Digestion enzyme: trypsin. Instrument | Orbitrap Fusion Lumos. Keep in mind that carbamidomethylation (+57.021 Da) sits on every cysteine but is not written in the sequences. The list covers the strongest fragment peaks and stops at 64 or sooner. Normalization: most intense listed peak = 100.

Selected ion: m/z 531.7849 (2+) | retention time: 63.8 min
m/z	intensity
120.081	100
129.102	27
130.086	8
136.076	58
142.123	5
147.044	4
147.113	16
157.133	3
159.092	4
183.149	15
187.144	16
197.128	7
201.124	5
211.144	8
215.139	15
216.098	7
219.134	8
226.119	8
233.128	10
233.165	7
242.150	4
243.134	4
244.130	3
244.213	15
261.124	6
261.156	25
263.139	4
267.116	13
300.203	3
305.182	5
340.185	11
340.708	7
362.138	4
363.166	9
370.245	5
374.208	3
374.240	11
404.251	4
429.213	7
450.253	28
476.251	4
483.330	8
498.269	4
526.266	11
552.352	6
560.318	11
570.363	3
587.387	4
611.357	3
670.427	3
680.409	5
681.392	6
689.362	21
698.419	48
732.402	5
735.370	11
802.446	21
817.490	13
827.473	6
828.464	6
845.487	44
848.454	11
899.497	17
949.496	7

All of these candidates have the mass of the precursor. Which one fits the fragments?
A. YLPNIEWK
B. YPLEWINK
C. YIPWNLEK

YPLEWINK (B). b and y ions that find a matching peak: 5 for A, 10 for B and 5 for C.

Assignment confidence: 99%
Fragment matches:
129.102,y1-H2O
130.086,y1-NH3
136.076,imm(Y)
147.113,y1
159.092,imm(W)
233.128,a2
244.130,y2-NH3
261.124,b2
261.156,y2
340.185,internal PLE
374.208,b3
374.240,y3
429.213,internal LEW
450.253,y7++
526.266,internal PLEW
560.318,y4
689.362,y5
802.446,y6
899.497,y7